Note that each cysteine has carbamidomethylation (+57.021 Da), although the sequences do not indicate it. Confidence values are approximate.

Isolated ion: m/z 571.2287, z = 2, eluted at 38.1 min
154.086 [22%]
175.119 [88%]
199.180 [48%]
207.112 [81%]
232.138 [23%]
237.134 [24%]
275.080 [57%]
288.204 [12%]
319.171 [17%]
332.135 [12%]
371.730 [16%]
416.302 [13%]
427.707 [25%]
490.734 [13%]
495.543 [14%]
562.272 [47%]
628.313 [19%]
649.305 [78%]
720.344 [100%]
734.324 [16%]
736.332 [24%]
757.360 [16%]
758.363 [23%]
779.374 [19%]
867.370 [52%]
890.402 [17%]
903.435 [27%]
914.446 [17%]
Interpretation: NCM[+15.9949]ASGWSGR (confidence 0.99)
Chemical formula: C44H68N16O16S2; Calculated mass: 1140.4441 Da; Precursor error: -1.1 ppm; Share of listed intensity explained: 50%; Protein's organism: Salmo salar; Residues the ladder does not order: N1-C2, G6-W7
Peak identities:
154.086 [22%] "?"
175.119 [88%] "y1"
199.180 [48%] "?"
207.112 [81%] "?"
232.138 [23%] "y2"
237.134 [24%] "?"
275.080 [57%] "b2"
288.204 [12%] "?"
319.171 [17%] "y3"
332.135 [12%] "?"
371.730 [16%] "?"
416.302 [13%] "?"
427.707 [25%] "?"
490.734 [13%] "?"
495.543 [14%] "?"
562.272 [47%] "y5"
628.313 [19%] "?"
649.305 [78%] "y6"
720.344 [100%] "y7"
734.324 [16%] "?"
736.332 [24%] "?"
757.360 [16%] "?"
758.363 [23%] "?"
779.374 [19%] "?"
867.370 [52%] "y8"
890.402 [17%] "?"
903.435 [27%] "?"
914.446 [17%] "?"

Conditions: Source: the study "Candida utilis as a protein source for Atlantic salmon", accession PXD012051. Species: Salmo salar. Sample details: material: blood plasma. Enzymatic digestion was performed using trypsin. The measurements were made on Q Exactive.